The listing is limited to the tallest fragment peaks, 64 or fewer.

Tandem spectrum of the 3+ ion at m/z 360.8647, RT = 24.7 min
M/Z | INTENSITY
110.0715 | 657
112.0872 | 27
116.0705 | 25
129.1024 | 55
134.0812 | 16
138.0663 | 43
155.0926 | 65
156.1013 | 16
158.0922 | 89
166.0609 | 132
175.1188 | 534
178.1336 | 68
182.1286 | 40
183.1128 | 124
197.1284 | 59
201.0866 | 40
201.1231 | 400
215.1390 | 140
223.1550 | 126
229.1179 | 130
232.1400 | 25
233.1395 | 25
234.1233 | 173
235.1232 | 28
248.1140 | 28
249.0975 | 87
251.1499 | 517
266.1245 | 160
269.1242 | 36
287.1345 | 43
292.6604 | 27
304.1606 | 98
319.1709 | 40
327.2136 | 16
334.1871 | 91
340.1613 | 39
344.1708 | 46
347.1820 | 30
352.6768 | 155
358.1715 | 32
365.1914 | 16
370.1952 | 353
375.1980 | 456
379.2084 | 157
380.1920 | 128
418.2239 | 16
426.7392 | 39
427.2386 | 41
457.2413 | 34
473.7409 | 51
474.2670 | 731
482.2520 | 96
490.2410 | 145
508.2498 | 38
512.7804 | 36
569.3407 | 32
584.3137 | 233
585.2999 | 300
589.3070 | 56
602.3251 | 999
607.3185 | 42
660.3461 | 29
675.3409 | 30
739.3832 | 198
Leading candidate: VELHQVAER
Probability: 99%
PTMs: none; Intensity explained: 78%; Bonds covered: 7 of 8; Protein: Guanine nucleotide-binding protein subunit beta-5 (GNB5, O14775); Precursor neutral mass: 1079.572 Da; Stretches of unproven order: V1-E2
Matched peaks: 175.12 is y1 +R, 304.16 is y2 +E, 375.20 is y3 +A, 474.27 is y4 +V, 602.33 is y5 +Q, 739.38 is y6 +H, 370.20 is y6^2+, 426.74 is y7^2+ +L, 229.12 is b2 +VE, 607.32 is b5 +LHQ, 158.09 is y1-NH3, 287.13 is y2-NH3, 358.17 is y3-NH3, 457.24 is y4-NH3, 584.31 is y5-H2O, 585.30 is y5-NH3, 292.66 is y5-H2O^2+, 418.22 is y7-NH3^2+, 482.25 is y8-H2O^2+, 589.31 is b5-H2O, 201.12 is a2, 201.09 is internal AE, 223.16 is internal LH-CO, 251.15 is internal LH, 266.12 is internal HQ, 365.19 is internal HQV, 379.21 is internal LHQ, 380.19 is internal ELH, 508.25 is internal ELHQ, 110.07 is imm H, 112.09 is imm R-NH3, 427.24 is y7^2+ isotope

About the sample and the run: Species of origin: Homo sapiens. The experiment used HCD for fragmentation.